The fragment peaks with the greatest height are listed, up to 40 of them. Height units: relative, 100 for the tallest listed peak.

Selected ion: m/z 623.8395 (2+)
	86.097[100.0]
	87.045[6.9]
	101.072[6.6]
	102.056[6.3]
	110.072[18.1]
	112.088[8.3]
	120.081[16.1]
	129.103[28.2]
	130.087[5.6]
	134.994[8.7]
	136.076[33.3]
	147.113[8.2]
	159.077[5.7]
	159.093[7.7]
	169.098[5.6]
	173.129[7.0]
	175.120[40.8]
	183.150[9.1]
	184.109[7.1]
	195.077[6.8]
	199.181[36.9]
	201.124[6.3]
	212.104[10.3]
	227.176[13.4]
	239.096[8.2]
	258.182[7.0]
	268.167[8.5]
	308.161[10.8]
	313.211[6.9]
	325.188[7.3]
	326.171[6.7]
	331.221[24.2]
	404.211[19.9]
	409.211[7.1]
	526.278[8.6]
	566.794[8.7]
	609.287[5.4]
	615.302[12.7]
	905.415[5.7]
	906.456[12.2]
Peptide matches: {"IINPSLAEFDK": "99%"}
Elemental formula: C57H91N13O18
Calculated mass: 1245.6605 Da
Precursor mass error: +3.2 ppm
Share of listed intensity explained: 44%
Bonds covered: 5 of 10
Protein: Threonine synthase (thrC, Q1PUL7)
Species: Kuenenia stuttgartiensis
Observed mass: 1245.664 Da
Stretches of unproven order: P4-L6, A7-E8, F9-D10
Explained peaks:
147.113,y(1)
409.211,y(3)
609.287,y(5)
906.456,y(8)
227.176,b(2)
129.103,y(1)-H2O
130.087,y(1)-NH3
199.181,a(2)
325.188,int. INP
86.097,L/I immonium
102.056,E immonium
120.081,F immonium

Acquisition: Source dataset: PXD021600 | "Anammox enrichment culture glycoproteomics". Organisms in this study: Candidatus Kuenenia stuttgartensis and Candidatus Brocadia sapporoensis. The digesting enzyme was trypsin. The instrument was Q Exactive, and the fragmentation method was HCD.